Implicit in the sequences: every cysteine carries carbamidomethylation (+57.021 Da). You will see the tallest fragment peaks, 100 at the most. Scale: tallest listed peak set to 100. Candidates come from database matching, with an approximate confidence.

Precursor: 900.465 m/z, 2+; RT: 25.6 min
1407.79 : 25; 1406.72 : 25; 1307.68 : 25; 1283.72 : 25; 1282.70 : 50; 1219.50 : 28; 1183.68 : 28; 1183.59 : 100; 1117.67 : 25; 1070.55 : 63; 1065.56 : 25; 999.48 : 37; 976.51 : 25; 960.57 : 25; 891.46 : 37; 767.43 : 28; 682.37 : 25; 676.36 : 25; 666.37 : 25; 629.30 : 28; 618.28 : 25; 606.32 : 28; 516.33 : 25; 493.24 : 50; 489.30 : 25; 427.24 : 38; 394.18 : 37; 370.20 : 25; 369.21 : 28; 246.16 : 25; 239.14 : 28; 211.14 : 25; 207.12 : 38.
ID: GSYPIVLATYEIVCSK
Conf.: fairly confident, 90%
Modified residues: only the fixed ones; Backbone bonds with an ion: 6 of 15; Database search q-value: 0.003
Annotated peaks:
- 394.18: y3
- 493.24: y4
- 606.32: y5
- 891.46: p-H2O++
- 999.48: y8
- 1065.56: b10
- 1183.59: y10
- 1307.68: b12

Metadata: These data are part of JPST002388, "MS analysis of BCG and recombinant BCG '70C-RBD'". The study checks expression of a recombinant fusion protein (MPB70 C-terminal region with the SARS-CoV-2 spike receptor-binding domain) in Mycobacterium bovis BCG. Culture filtrate and cell lysate of parental BCG and recombinant BCG 70C-RBD were separated by SDS-PAGE, and bands near 40 and 60 kDa were analysed by LC-MS/MS. Experimental condition: organism: Mycobacterium bovis BCG; medium: Sauton medium; extract: SDS-PAGE gel band, in-gel trypsin digest. Proteolysis was carried out with trypsin. Data acquired on TripleTOF 5600.